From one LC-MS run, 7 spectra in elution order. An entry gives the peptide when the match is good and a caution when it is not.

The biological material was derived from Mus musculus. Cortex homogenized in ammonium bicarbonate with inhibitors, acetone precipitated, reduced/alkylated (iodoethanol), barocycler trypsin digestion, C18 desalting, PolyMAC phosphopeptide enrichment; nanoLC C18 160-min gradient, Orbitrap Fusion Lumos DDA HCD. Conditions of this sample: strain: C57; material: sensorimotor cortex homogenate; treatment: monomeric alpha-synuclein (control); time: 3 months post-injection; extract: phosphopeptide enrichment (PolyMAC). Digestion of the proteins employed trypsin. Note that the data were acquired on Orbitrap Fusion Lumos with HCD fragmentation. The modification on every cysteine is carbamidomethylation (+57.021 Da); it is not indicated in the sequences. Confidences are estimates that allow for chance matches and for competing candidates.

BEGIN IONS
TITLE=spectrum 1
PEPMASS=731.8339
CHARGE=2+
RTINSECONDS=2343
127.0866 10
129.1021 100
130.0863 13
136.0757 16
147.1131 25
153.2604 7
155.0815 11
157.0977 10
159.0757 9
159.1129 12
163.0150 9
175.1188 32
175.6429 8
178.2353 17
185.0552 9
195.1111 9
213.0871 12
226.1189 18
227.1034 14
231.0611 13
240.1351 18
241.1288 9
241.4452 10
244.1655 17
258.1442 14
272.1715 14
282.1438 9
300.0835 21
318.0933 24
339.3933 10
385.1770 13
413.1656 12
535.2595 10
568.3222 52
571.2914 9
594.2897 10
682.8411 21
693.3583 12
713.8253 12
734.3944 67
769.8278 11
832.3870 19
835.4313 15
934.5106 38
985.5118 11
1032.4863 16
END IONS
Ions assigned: none made
ID: unidentified

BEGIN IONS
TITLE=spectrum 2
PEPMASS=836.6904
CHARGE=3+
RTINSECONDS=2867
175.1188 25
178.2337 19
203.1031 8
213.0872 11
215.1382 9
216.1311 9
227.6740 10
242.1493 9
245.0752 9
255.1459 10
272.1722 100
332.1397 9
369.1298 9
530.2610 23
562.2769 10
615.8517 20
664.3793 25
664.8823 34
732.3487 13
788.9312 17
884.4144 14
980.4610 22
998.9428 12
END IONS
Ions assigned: none made
ID: no confident match

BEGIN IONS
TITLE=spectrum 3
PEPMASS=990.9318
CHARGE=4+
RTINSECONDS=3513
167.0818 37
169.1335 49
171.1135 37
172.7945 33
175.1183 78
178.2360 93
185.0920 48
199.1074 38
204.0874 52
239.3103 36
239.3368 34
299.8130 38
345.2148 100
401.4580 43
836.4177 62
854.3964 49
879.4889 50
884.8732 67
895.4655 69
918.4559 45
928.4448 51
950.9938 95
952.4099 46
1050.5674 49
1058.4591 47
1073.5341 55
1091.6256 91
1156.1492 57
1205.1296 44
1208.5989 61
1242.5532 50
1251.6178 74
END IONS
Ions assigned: none made
ID: not identified

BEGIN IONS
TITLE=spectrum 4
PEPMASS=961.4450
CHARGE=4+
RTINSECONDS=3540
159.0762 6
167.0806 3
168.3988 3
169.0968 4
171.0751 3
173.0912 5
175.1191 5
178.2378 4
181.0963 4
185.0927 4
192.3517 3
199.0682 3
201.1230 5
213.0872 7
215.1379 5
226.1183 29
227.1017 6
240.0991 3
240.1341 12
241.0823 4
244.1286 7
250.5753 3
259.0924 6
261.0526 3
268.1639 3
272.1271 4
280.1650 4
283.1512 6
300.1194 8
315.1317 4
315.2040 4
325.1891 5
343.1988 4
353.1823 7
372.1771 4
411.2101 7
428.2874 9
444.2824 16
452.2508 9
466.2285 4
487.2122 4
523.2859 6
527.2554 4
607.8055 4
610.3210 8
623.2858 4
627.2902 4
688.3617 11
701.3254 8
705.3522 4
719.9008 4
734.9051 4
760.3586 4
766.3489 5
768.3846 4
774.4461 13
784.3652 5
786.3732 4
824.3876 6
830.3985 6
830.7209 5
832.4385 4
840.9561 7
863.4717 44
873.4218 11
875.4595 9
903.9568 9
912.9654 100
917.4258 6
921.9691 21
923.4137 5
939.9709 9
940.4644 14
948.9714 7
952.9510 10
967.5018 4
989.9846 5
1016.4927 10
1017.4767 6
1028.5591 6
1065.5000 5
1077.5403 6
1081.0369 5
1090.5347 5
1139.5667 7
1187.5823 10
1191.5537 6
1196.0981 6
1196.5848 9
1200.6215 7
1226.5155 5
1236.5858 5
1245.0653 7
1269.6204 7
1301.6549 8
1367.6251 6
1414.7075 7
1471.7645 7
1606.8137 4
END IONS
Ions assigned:
* 444.2824 = y4
* 832.4385 = y8
* 1077.5403 = y11
* 607.8055 = y12²⁺
* 840.9561 = y16²⁺
* 1016.4927 = y19²⁺
* 1245.0653 = y24²⁺
* 830.3985 = y24³⁺
* 159.0762 = b2
* 343.1988 = y7-H2O²⁺
* 1196.5848 = y12-H2O
* 875.4595 = y17-H3PO4²⁺
* 967.5018 = y19-H3PO4²⁺
* 1196.0981 = y24-H3PO4²⁺
* 1236.5858 = y24-NH3²⁺
* 315.1317 = b4-H2O
ID: SASSYSDIEEIATPDSSAPSS[+79.9663]PKLQHGSTETASPSIK
Confidence: fairly confident, 85%
Runners-up: another sequence or form (doubtful, 15%)

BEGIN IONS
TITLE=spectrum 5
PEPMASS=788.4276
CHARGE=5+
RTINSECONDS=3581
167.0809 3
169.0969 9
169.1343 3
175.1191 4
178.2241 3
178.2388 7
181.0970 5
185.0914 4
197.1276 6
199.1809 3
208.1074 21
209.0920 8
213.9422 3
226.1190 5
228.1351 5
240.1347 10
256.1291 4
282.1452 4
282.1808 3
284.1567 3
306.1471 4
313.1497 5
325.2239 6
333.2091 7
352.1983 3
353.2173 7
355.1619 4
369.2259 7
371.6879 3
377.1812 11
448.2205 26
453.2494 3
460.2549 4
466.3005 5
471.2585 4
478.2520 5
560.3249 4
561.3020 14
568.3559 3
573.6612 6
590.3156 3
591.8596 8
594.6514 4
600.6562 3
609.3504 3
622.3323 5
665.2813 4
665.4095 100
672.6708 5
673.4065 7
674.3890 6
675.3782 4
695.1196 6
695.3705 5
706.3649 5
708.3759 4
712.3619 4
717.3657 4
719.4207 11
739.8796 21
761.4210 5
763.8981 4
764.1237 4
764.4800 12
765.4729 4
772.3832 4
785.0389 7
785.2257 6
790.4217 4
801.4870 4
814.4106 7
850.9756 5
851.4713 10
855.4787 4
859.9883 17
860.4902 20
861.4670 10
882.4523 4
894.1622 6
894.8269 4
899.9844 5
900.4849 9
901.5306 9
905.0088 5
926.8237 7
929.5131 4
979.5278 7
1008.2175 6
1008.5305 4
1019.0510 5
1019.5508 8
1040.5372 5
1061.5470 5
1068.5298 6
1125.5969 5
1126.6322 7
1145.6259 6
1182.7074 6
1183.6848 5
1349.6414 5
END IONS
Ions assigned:
* 175.1191 = y1
* 369.2259 = y3
* 568.3559 = y5
* 665.4095 = y6
* 333.2091 = y6²⁺
* 764.4800 = y7
* 901.5306 = y8
* 1182.7074 = y11
* 591.8596 = y11²⁺
* 719.4207 = y14²⁺
* 859.9883 = y17²⁺
* 573.6612 = y17³⁺
* 1040.5372 = y31³⁺
* 226.1190 = b2
* 352.1983 = y3-NH3
* 850.9756 = y17-H2O²⁺
* 851.4713 = y17-NH3²⁺
* 208.1074 = b2-H2O
* 209.0920 = b2-NH3
* 306.1471 = b3-NH3
* 377.1812 = b4-NH3
* 448.2205 = b5-NH3
* 560.3249 = b6-H2O
* 561.3020 = b6-NH3
* 673.4065 = b7-H2O
* 674.3890 = b7-NH3
* 167.0809 = internal PS-H2O
* 169.0969 = internal PA
* 169.1343 = internal PV-CO
* 185.0914 = internal PS
* 197.1276 = internal PV
* 240.1347 = internal PAA
* 256.1291 = internal PAS
* 282.1452 = internal PPS
* 282.1808 = internal PAL
* 313.1497 = internal PSQ
* 325.2239 = internal PVK
* 353.2173 = internal PAAL
* 466.3005 = internal PAALI
* 860.4902 = y17²⁺ iso1
ID: QPPAALIKPASS[+79.9663]PPSQSASPVKPPSPGTPALHVPAKPPR
Confidence: tentative, 40%
Runners-up: QPPAALIKPASSPPSQSAS[+79.9663]PVKPPSPGTPALHVPAKPPR (doubtful, 25%); QPPAALIKPAS[+79.9663]SPPSQSASPVKPPSPGTPALHVPAKPPR (doubtful, 10%); QPPAALIKPASSPPSQS[+79.9663]ASPVKPPSPGTPALHVPAKPPR (doubtful, 5%); another sequence or form (doubtful, 20%)
These differ only in where the modification sits.

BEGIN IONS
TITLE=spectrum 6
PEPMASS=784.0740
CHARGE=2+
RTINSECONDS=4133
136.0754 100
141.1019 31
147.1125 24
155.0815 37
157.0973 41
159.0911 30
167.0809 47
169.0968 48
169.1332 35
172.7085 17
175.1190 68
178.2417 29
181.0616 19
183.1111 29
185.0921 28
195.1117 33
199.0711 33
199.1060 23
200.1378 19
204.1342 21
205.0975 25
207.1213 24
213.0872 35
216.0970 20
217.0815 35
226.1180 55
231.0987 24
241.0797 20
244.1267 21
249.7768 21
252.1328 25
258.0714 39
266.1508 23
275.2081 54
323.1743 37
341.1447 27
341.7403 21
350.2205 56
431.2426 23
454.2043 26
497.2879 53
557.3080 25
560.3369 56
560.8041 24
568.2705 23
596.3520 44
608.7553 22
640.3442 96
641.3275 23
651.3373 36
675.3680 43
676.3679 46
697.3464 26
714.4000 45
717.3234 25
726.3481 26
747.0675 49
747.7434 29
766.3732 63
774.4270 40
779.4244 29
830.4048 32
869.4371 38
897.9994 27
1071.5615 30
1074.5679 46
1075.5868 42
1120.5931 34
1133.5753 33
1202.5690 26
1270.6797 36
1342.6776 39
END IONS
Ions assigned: none made
ID: none found

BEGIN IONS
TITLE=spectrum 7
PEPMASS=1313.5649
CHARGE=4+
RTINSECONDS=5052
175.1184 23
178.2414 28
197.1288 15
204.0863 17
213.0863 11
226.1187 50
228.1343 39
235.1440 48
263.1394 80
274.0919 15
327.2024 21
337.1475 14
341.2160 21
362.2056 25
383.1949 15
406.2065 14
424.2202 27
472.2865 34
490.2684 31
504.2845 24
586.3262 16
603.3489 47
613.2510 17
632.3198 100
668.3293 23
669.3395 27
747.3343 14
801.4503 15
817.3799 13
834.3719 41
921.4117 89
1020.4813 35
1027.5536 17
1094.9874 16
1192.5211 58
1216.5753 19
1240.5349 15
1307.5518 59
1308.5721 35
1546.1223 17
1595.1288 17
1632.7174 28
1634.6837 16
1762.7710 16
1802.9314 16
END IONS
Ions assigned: none made
ID: unidentified